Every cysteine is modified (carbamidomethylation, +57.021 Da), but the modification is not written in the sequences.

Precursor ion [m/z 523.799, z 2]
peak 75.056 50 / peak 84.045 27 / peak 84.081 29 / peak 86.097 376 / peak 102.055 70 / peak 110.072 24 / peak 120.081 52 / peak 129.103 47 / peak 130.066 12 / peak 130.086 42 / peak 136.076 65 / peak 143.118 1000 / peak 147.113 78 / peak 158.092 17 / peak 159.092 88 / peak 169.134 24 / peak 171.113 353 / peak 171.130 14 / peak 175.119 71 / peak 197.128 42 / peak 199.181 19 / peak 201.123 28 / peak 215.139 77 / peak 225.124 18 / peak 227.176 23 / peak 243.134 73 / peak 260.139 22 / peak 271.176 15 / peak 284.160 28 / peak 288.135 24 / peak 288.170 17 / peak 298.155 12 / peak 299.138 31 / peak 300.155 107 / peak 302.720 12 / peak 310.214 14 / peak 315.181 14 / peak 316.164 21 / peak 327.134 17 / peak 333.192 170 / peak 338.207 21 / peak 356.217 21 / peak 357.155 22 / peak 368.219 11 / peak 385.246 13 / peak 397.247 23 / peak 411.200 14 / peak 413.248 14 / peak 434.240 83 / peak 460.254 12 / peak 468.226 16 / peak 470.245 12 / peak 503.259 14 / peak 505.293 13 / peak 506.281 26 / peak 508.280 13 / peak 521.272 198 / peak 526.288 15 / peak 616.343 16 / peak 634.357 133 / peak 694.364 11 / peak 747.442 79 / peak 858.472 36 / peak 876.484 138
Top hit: GIELLSTWK [very high]
Molecular formula: C49H79N11O14; Calculated monoisotopic mass: 1045.5808 Da; Share of listed intensity explained: 82%; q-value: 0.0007; Protein: Putative choline-phosphate cytidylyltransferase (pcyt-1, P49583)
Peak labels:
mz,ion
143.118,a2
86.097,Imm-L/I
171.113,b2
521.272,y4
333.192,y2
876.484,y7
634.357,y5
300.155,b3
159.092,Imm-W
434.240,y3
747.442,y6
147.113,y1
215.139,int IE-CO
243.134,int IE
102.055,Imm-E
129.103,y1-H2O
130.086,y1-NH3
858.472,y7-H2O
84.081,Imm-K-NH3
201.123,int LS
84.045,Imm-E-H2O
288.135,int TW
227.176,int LL
260.139,int TW-CO
338.207,int IEL-H2O
356.217,int IEL
316.164,y2-NH3
199.181,int LL-CO
225.124,int IE-H2O
616.343,y5-H2O
503.259,y4-H2O
315.181,y2-H2O

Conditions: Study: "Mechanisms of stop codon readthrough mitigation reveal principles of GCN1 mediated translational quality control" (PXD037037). Species in the dataset: Caenorhabditis elegans and Homo sapiens. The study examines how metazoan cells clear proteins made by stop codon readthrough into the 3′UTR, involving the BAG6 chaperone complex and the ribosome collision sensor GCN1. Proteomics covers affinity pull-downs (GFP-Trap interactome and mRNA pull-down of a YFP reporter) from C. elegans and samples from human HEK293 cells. The proteins had been digested by trypsin. The mass spectrometer used was Q Exactive HF, with HCD as the fragmentation method.